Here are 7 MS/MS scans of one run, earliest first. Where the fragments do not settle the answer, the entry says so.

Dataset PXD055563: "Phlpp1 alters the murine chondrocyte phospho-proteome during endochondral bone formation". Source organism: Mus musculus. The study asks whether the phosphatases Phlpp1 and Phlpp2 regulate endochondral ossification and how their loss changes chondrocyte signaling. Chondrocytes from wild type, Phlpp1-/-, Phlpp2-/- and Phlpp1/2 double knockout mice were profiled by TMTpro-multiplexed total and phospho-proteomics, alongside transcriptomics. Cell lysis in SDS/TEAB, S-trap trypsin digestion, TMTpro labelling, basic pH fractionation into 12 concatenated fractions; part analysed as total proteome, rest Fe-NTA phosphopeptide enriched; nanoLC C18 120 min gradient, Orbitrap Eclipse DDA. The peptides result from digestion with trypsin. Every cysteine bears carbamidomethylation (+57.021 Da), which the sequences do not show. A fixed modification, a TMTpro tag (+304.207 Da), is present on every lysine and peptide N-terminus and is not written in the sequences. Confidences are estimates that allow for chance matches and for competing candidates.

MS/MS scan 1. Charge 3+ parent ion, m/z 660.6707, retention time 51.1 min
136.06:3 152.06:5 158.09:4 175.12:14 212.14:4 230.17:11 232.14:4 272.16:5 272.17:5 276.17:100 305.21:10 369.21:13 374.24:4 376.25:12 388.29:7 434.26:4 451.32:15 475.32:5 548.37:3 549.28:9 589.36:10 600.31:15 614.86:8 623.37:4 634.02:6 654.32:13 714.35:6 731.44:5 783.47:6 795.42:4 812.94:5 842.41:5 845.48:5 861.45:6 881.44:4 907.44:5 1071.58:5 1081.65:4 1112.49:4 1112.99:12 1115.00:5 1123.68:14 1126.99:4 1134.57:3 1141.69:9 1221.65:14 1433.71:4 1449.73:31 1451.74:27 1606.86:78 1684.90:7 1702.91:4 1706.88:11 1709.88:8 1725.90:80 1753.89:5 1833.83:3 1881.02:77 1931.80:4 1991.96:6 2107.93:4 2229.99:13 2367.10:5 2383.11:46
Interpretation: AVNAANLNRPPS[Phospho]DTR
Certainty: secure, 99%
Chemical formula: C73[13C]7H136N25[15N]2O29P
Protein match: Zinc finger protein GLIS3 (Glis3, Q6XP49)
Protein positions: 30-44
Species: Mus musculus
Fragment ions: 158.09 y1-NH3, 175.12 y1, 276.17 y2, 305.21 intact tag, 376.25 b1, 475.32 b2, 589.36 b3, 614.86 b9(2+), 654.32 y6-H3PO4, 731.44 b5, 845.48 b6, 1606.86 b13-H3PO4

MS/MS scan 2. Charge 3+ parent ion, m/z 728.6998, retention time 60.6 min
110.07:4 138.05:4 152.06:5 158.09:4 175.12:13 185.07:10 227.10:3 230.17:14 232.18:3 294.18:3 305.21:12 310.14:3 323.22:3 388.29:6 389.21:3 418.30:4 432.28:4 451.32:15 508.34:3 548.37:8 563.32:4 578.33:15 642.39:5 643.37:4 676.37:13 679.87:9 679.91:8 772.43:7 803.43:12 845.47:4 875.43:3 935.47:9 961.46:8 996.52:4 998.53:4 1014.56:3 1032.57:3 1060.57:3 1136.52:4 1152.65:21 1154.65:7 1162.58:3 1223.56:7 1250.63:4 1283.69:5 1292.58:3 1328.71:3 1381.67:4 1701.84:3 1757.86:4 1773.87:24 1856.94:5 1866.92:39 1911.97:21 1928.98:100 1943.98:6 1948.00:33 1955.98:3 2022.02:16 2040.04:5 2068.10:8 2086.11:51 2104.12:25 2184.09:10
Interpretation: GKS[Phospho]SSDMPETITSR
Certainty: probable, 90%
Chemical formula: C75[13C]14H153N20[15N]4O34PS
Fragment ions: 158.09 y1-NH3, 175.12 y1, 305.21 intact tag, 432.28 b3-H3PO4(2+), 803.43 y7, 1136.52 y10, 1152.65 b6-H3PO4, 1223.56 y11, 1250.63 b6, 1283.69 b7-H3PO4, 1292.58 y12-H3PO4, 1381.67 b7, 2184.09 p

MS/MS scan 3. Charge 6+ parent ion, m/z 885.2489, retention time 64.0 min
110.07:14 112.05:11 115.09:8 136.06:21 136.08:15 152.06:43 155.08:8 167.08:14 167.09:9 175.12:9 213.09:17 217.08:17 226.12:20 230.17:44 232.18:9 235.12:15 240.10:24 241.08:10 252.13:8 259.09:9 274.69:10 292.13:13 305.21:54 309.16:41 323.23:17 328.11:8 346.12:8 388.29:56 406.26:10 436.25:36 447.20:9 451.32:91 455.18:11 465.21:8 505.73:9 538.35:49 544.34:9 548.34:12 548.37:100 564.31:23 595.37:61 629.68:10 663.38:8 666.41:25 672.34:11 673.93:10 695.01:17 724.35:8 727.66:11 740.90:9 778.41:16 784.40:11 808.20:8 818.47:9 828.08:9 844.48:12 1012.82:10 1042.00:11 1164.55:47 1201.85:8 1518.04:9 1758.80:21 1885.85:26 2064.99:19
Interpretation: MQVDQEEPHTEEQQQQPQTPAENKAESEEMETS[Phospho]QAGSK
Certainty: outside chance, 35%
Runners-up: MQVDQEEPHTEEQQQQPQT[Phospho]PAENKAESEEMETSQAGSK [outside chance, 25%]; MQVDQEEPHTEEQQQQPQTPAENKAESEEMET[Phospho]SQAGSK [outside chance, 20%]; MQVDQEEPHTEEQQQQPQTPAENKAES[Phospho]EEMETSQAGSK [outside chance, 10%]
Protein match: Heat shock 70 kDa protein 4 (Hspa4, Q61316)
Protein positions: 522-559
Species: Mus musculus
Fragment ions (first sequence): 110.07 Imm-H, 305.21 intact tag, 328.11 int ESE-H2O, 346.12 int ESE, 436.25 b1, 451.32 y1, 465.21 int EPHT, 538.35 y2, 564.31 b2, 595.37 y3, 663.38 b3, 666.41 y4, 778.41 b4, 844.48 int PAENK, 1164.55 b7, 1885.85 b13

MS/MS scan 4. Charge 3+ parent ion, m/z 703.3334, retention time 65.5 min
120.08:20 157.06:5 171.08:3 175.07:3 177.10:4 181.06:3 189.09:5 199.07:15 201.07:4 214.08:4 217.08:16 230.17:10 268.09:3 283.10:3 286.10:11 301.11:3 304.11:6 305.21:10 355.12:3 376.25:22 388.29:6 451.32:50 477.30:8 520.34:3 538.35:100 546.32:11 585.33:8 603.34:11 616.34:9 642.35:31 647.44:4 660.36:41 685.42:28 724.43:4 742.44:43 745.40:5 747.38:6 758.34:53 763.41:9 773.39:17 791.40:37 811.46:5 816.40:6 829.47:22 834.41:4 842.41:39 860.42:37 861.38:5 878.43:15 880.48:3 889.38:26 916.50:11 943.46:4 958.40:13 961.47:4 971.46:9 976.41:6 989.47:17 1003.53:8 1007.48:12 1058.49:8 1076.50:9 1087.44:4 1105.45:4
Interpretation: ATS[Phospho]GGMSESSSGFSK
Certainty: secure, 98%
Chemical formula: C72[13C]14H141N18[15N]4O34PS
Protein match: Serine/threonine-protein kinase Chk1 (Chek1, O35280)
Protein positions: 278-292
Species: Mus musculus
Fragment ions: 120.08 Imm-F, 157.06 int SS-H2O, 175.07 int SS, 189.09 int SE-CO, 199.07 int SE-H2O, 217.08 int SE, 286.10 int SES-H2O, 304.11 int SES, 305.21 intact tag, 376.25 b1, 451.32 y1, 477.30 b2, 520.34 y2-H2O, 538.35 y2, 546.32 b3-H3PO4, 603.34 b4-H3PO4, 660.36 b5-H3PO4, 685.42 y3, 724.43 y4-H2O, 742.44 y4, 758.34 b5, 791.40 b6-H3PO4, 811.46 y5-H2O, 829.47 y5, 861.38 a6, 878.43 b7-H3PO4, 889.38 b6, 916.50 y6, 958.40 b7-H2O, 976.41 b7, 1003.53 y7, 1007.48 b8-H3PO4, 1087.44 b8-H2O, 1105.45 b8

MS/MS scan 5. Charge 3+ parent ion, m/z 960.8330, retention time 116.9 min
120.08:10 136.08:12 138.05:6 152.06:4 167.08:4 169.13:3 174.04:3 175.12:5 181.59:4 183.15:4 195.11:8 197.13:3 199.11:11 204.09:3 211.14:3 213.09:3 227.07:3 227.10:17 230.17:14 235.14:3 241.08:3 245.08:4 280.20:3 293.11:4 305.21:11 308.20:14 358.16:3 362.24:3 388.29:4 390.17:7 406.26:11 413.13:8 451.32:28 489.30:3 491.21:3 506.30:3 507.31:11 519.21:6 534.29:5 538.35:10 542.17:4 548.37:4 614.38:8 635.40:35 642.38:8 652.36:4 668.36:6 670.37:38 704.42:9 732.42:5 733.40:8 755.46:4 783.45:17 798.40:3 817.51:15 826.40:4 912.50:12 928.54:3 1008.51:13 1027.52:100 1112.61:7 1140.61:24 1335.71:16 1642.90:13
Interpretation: TTYLEDLPPLPEYELS[Phospho]PSK
Certainty: secure, 99%
Chemical formula: C117[13C]14H205N22[15N]4O43P
Protein match: G-rich sequence factor 1 (Grsf1, Q8C5Q4)
Protein positions: 122-140
Species: Mus musculus
Fragment ions: 136.08 Imm-Y, 183.15 int LP-CO, 195.11 int PP, 199.11 int PE-CO, 211.14 int LP, 227.07 int ED-H2O, 227.10 int PE, 245.08 int ED, 293.11 int EY, 305.21 intact tag, 308.20 int LPP, 358.16 int LED, 390.17 int PEY, 406.26 b1, 451.32 y1, 489.30 b2-H2O, 507.31 b2, 519.21 int PEYE, 534.29 int PPLPE, 538.35 y2, 635.40 y3, 642.38 a3, 652.36 b3-H2O, 668.36 y9-H3PO4(2+), 670.37 b3, 704.42 y4-H3PO4, 755.46 a4, 783.45 b4, 817.51 y5-H3PO4, 912.50 b5, 1027.52 b6, 1112.61 a7, 1140.61 b7, 1335.71 y9-H3PO4, 1642.90 y12-H3PO4

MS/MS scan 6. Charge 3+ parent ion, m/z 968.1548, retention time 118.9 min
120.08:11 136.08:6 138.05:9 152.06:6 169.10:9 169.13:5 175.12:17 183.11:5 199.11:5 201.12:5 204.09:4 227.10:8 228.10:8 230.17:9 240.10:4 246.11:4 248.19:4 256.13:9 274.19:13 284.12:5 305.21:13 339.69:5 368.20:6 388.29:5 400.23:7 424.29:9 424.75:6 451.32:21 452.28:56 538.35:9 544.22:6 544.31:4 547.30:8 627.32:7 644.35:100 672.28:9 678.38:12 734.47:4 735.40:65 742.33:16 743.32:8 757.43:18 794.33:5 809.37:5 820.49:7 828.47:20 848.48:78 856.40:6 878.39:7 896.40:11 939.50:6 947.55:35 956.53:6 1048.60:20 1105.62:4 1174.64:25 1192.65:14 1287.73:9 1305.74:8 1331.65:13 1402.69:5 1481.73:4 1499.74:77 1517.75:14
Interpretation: FPEGLVTGSLPASCQQALPFGS[Phospho]VR
Certainty: secure, 99%
Chemical formula: C120[13C]7H202N31[15N]2O40PS
Protein match: Centrosomal protein of 41 kDa (Cep41, Q99NF3)
Protein positions: 261-284
Species: Mus musculus
Fragment ions: 120.08 Imm-F, 169.10 int PA, 175.12 y1, 183.11 int VT-H2O, 199.11 int PE-CO, 201.12 int VT, 227.10 int PE, 228.10 int TGS-H2O, 246.11 int TGS, 256.13 int PAS, 274.19 y2, 284.12 int PEG, 305.21 intact tag, 400.23 y4-H3PO4, 424.29 a1, 452.28 b1, 544.22 int PASCQ, 547.30 y5-H3PO4, 644.35 y6-H3PO4, 672.28 int PASCQQ, 678.38 b3, 735.40 b4, 742.33 y6, 757.43 y7-H3PO4, 820.49 a5, 828.47 y8-H3PO4, 848.48 b5, 947.55 b6, 956.53 y9-H3PO4, 1048.60 b7, 1105.62 b8, 1174.64 b9-H2O, 1192.65 b9, 1287.73 b10-H2O, 1305.74 b10, 1331.65 y12-H3PO4, 1402.69 y13-H3PO4, 1499.74 y14-H3PO4

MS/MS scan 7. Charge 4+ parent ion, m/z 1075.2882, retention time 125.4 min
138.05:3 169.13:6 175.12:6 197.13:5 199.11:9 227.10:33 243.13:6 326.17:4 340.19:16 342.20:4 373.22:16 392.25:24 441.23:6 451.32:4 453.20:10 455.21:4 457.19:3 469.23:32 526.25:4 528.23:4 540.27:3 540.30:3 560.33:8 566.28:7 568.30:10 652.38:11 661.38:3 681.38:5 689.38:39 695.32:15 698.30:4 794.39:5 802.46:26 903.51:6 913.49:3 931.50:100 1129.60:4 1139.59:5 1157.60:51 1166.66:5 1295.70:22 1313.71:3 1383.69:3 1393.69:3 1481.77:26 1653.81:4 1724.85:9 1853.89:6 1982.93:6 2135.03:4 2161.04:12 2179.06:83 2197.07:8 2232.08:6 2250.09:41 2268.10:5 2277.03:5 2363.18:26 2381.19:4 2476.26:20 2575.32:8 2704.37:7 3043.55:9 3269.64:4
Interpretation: SPAELEPEPELEVLLAPVEEAGDADEGTVTRPLS[Phospho]PTR
Certainty: probable, 95%
Chemical formula: C177[13C]7H299N44[15N]2O69P
Protein match: RelA-associated inhibitor (Ppp1r13l, Q5I1X5)
Protein positions: 452-488
Species: Mus musculus
Fragment ions: 169.13 int PV-CO, 175.12 y1, 197.13 int PV, 199.11 int PT, 227.10 int EP, 243.13 int EL, 326.17 int PVE, 340.19 int LEP, 342.20 int LEV, 373.22 y3, 392.25 b1, 453.20 int EPEP, 455.21 int PVEE, 469.23 int ELEP, 526.25 int PVEEA, 540.27 int PAELE, 560.33 b3, 566.28 int PEPEL, 568.30 int PELEV, 652.38 y6-H3PO4, 661.38 a4, 681.38 int PELEVL, 689.38 b4, 695.32 int PEPELE, 802.46 b5, 903.51 a6, 913.49 b6-H2O, 931.50 b6, 1129.60 a8, 1139.59 b8-H2O, 1157.60 b8, 1166.66 y11-H3PO4, 1295.70 y12-H3PO4, 1383.69 b10, 1393.69 y12, 1481.77 y14-H3PO4, 1653.81 y16-H3PO4, 1724.85 y17-H3PO4, 1853.89 y18-H3PO4, 1982.93 y19-H3PO4, 2179.06 y21-H3PO4, 2250.09 y22-H3PO4, 2277.03 y21, 2363.18 y23-H3PO4, 2575.32 y25-H3PO4, 2704.37 y26-H3PO4, 3043.55 y29-H3PO4, 3269.64 y31-H3PO4